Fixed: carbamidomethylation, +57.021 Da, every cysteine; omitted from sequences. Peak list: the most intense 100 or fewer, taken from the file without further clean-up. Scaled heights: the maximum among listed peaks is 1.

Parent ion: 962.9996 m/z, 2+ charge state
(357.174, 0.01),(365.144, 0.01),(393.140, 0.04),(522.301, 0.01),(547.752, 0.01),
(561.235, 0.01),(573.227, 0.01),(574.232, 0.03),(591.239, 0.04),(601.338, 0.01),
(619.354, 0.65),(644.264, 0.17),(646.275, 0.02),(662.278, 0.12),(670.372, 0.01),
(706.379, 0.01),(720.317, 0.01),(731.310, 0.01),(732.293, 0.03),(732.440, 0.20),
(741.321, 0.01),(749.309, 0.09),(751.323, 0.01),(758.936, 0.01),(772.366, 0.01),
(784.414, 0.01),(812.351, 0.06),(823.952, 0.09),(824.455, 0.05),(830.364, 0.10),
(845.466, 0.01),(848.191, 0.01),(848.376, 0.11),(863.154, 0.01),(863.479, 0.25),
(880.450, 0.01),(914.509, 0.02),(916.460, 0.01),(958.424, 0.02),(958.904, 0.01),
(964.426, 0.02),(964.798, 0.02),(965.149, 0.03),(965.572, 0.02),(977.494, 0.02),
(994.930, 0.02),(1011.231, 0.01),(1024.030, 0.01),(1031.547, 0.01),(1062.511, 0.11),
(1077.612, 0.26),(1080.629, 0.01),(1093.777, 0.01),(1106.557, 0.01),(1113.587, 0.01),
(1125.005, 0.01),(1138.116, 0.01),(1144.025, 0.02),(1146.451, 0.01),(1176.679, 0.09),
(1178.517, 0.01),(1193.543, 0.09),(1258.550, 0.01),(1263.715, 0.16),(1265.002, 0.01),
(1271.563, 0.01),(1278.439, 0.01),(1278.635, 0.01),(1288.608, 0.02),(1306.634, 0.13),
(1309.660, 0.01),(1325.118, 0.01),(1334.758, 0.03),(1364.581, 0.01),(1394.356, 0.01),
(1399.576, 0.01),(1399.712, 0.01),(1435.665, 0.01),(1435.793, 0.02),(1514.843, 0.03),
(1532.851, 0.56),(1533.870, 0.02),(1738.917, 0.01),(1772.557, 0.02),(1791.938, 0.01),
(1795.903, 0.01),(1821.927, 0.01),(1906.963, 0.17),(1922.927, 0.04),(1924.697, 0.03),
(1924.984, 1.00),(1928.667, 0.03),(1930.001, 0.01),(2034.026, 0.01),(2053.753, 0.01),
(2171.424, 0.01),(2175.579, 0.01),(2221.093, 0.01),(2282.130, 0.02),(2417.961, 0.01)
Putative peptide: DYNPTASVK[+86.0368]MLPTFVR, 90%
PTMs: hydroxyisobutyrylation on K9 | Elemental formula: C87H137N21O26S | Theoretical neutral mass: 1923.9764 Da | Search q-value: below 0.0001 | Protein: Hexokinase-1 (Hk1, P17710) | Protein's organism: Mus musculus | Neutral mass: 1923.985 Da
Interpreted peaks: 357.174 = int(PTAS) | 365.144 = a3 | 393.140 = b3 | 522.301 = y4 | 573.227 = b5-H2O | 591.239 = b5 | 601.338 = y5-H2O | 619.354 = y5 | 644.264 = b6-H2O | 662.278 = b6 | 670.372 = int(PTASVK[+86.0368]) | 732.440 = y6 | 749.309 = b7 | 823.952 = y14++ | 824.455 = y14++ isotope | 830.364 = b8-H2O | 845.466 = y7-H2O | 848.376 = b8 | 863.479 = y7 | 1062.511 = b9 | 1077.612 = y8 | 1176.679 = y9 | 1193.543 = b10 | 1263.715 = y10 | 1278.635 = a11 | 1288.608 = b11-H2O | 1306.634 = b11 | 1334.758 = y11 | 1435.793 = y12 | 1514.843 = y13-H2O | 1532.851 = y13 | 1791.938 = y15-H2O | 1924.984 = p

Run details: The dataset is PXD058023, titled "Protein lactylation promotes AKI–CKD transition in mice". This sample is of Mus musculus origin. Experimental condition: material: kidney. The protease used was trypsin. MS used: timsTOF Pro. The peak lists were processed by MaxQuant, which moves fragments of known charge to their 1+ m/z.